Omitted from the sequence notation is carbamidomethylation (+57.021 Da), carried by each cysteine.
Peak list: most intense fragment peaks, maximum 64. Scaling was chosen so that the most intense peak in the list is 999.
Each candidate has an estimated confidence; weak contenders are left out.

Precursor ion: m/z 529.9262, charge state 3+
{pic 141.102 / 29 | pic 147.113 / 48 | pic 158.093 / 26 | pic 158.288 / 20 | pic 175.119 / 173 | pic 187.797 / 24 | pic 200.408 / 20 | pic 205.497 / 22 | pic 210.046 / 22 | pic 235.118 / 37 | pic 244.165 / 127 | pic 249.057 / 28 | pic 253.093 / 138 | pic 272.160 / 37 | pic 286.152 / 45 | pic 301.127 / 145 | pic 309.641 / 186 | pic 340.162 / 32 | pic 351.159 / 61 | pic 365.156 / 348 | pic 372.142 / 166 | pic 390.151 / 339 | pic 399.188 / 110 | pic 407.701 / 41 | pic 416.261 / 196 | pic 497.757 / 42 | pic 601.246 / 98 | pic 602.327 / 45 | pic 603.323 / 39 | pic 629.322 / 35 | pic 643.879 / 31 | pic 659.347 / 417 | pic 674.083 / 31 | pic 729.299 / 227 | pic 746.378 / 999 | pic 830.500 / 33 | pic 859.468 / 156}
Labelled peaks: y1-NH3 (158.093); y1 (175.119); int. HP (235.118); b2 (253.093); y2-NH3 (286.152); b5^2 (301.127); int. PNQ (340.162); b6^2 (365.156); b3-H2O (372.142); b3 (390.151); y3 (416.261); b5 (601.246); y5 (602.327); y6 (659.347); b6 (729.299); y7 (746.378); y8 (859.468)
Rank 1: DHHPNQLSGGELQR
Est. probability: 0.99
Modified residues: none | Formula: C65H102N24O23 | Calculated monoisotopic mass: 1586.7550 Da | Mass error: +1.1 ppm | Share of listed intensity explained: 78% | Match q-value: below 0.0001 | Species: Bdellovibrio bacteriovorus | Measured neutral mass: 1586.757 Da

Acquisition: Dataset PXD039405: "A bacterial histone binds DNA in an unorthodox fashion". Conditions of this sample: organism: Bdellovibrio bacteriovorus; material: cells; extract: whole cell extract; method: Q Exactive, HCD, 120 min gradient. Protein cleavage by trypsin. MS2 fragmentation method: HCD.